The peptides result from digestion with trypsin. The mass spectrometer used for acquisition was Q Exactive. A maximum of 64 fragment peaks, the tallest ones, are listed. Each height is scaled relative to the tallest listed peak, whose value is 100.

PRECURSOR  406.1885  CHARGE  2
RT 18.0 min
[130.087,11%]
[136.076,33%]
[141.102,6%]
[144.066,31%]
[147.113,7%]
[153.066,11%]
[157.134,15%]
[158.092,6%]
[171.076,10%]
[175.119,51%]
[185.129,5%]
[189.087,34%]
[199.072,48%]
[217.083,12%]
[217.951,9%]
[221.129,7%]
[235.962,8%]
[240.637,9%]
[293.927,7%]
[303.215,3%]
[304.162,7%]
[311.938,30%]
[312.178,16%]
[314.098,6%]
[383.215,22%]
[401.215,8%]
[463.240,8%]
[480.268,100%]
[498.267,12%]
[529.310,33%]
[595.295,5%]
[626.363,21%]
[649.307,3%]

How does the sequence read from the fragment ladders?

With m/z 406.1885 and charge 2+, the precursor has a neutral mass of 810.362 Da.

Take water plus a proton (19.018) as the start and read the y series from the C-terminus:
y1 175.119: +156.101 = R
y2 312.178: +137.059 = H
y3 383.215: +71.037 = A
y4 480.268: +97.053 = P
y5 595.295: +115.027 = D
Delta mass, final y ion to intact peptide (MH+): 216.07 = a gap consistent with D + T, or E + S

So far the sequence reads [gap 216.07]DPAHR, with masses in place of the unread parts.

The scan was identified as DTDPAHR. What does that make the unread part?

216.07 = DT (calculated 216.075)
The whole peptide comes to 810.362 Da, against 810.362 measured.

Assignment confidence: almost certain, 99%
Interpreted peaks: 158.092 y1-NH3 | 175.119 y1 | 189.087 a2 | 199.072 b2-H2O | 217.083 b2 | 240.637 y4++ | 312.178 y2 | 314.098 b3-H2O | 383.215 y3 | 463.240 y4-NH3 | 480.268 y4 | 595.295 y5